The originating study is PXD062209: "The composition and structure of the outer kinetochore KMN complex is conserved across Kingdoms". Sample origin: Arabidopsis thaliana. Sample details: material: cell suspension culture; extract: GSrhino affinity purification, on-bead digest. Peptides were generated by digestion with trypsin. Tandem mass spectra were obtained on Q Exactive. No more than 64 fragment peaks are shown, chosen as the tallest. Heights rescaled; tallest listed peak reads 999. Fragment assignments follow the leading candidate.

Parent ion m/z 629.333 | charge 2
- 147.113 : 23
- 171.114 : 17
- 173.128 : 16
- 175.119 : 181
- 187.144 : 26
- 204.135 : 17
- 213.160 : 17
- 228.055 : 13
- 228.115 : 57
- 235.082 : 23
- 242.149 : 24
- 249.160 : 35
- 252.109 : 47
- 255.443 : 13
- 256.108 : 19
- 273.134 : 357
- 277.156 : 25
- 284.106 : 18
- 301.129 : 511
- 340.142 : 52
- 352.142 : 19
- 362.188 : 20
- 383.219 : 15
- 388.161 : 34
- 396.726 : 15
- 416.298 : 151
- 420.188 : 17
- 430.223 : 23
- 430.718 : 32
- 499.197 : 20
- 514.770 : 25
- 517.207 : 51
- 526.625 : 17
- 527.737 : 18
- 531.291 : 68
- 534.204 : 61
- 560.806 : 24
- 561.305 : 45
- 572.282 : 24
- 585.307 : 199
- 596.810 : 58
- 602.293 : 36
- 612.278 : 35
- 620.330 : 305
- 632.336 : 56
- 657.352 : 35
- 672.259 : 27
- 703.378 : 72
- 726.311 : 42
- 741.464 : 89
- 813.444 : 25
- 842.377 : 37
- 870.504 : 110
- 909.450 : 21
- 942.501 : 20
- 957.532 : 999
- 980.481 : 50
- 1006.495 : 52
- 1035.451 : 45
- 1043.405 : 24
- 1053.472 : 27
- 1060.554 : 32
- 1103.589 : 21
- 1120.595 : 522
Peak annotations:
175.119: y1+
416.298: y3+
741.464: y6+
870.504: y7+
957.532: y8+
1120.595: y9+
560.806: y9++
301.129: b2+
388.161: b3+
517.207: b4+
842.377: b7+
1103.589: y9-NH3+
499.197: b4-H2O+
612.278: b5-H2O+
273.134: a2+
620.330: parent-H2O++
First choice: HYSELPDIKR - 99%
Mods: none; Calculated mass: 1256.6513 Da; Bonds covered: 6 of 9; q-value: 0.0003; Precursor neutral mass: 1256.651 Da; Stretches of unproven order: L5-D7, I8-K9